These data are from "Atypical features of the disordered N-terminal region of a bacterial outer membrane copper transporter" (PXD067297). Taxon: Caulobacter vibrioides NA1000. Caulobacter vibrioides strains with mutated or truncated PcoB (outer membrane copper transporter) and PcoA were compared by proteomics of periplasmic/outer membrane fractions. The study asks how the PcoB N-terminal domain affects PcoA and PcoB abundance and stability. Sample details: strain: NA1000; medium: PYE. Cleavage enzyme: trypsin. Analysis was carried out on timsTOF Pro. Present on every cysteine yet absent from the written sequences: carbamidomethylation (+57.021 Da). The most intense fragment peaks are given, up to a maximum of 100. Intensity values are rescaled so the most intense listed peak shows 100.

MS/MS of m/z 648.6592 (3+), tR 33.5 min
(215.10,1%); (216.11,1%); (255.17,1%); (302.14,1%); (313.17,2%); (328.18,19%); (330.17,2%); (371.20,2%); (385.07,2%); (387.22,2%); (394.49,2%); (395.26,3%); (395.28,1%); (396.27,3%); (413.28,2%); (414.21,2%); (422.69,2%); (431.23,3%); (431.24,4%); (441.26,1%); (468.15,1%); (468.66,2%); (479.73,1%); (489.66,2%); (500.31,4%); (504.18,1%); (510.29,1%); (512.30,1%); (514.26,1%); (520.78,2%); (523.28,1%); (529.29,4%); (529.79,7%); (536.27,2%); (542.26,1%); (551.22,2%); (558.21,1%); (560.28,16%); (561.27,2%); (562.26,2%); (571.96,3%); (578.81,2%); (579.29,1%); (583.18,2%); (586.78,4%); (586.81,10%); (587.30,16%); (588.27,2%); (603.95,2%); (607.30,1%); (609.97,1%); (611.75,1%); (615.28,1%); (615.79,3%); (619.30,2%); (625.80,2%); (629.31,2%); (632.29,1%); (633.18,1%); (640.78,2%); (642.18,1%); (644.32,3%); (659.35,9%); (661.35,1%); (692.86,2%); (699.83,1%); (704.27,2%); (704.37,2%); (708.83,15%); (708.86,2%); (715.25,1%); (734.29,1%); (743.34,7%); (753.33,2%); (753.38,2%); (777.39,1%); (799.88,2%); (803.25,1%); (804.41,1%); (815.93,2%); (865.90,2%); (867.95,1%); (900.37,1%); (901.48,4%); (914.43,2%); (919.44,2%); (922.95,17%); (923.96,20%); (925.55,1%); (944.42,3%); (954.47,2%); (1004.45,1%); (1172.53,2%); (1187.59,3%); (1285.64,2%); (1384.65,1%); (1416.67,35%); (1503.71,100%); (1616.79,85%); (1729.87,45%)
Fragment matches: y4 = 431.23, y5 +E = 560.28, y6 +V = 659.35, y6(2+) = 330.17, y8 +EI = 901.48, y9(2+) +R = 529.29, y10(2+) +D = 586.81, y11(2+) +D = 644.32, y12 +E = 1416.67, y12(2+) = 708.83, y13 +S = 1503.71, y14 +L = 1616.79, y15 +L = 1729.87, y16(2+) +D = 922.95, b2 +VD = 215.10, b3 +L = 328.18, b10 = 1172.53, b10(2+) = 586.78, b11 +I = 1285.64, b12(2+) +V = 692.86, y4-NH3 = 414.21, y9-NH3(2+) = 520.78, y12-H2O(2+) = 699.83, y13-H2O(2+) = 743.34, y14-H2O(2+) = 799.88, y16-NH3(2+) = 914.43, b5-H2O = 510.29, internal-DREI = 514.26
Best candidate: VDLLSEDDREIVEGQAR 0.99
Modifications: none
Molecular formula: C80H134N24O32
Error: -2.0 ppm
Intensity explained: 71%
Cleavages seen: 13 of 16
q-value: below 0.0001
Source protein: GTPase HflX (hflX, A0A0H3C7H6)
Residues: 338-354
Observed mass: 1942.956 Da